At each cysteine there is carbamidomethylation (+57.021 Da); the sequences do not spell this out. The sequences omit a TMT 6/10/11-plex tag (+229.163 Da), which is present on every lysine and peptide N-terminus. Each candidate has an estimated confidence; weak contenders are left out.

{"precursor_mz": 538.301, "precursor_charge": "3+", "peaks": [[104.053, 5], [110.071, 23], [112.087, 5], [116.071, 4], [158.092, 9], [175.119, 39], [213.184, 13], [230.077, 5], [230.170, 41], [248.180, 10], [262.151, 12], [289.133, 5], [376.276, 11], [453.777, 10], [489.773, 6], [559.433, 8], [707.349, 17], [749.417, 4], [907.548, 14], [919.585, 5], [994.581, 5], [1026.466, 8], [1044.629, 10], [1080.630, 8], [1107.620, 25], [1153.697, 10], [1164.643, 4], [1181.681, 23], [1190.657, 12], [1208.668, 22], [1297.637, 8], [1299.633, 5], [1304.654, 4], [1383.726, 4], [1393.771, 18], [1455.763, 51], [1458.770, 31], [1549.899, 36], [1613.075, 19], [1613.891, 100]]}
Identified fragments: 175.119 y1, 707.349 y6, 1026.466 y9, 453.777 b4^2+, 1107.620 b6, 1208.668 b7, 158.092 y1-NH3, 289.133 y2-NH3, 1190.657 b7-H2O, 559.433 a1, 104.053 imm. M, 112.087 imm. R-NH3, 230.170 intact tag
Suggested sequence: KFGDSNTVMR (prob. 99%)
Chemical formula: C64[13C]8H119N17[15N]2O20S; Share of listed intensity explained: 32%; Cleavages seen: 5 of 9; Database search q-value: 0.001; From protein: Desmoplakin (DSP, P15924); Position in protein: 916-925

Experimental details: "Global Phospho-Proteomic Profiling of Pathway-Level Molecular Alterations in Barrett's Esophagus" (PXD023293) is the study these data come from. Sample species: Homo sapiens. Conditions of this sample: material: esophageal biopsy; multiplexed: Barrett's esophagus, paired adjacent normal and non-Barrett's control biopsies. Proteolysis: trypsin. Tandem mass spectra were obtained on Q Exactive HF-X. Peaks come from MaxQuant's processed lists, in which most multiply charged fragments are given as 1+.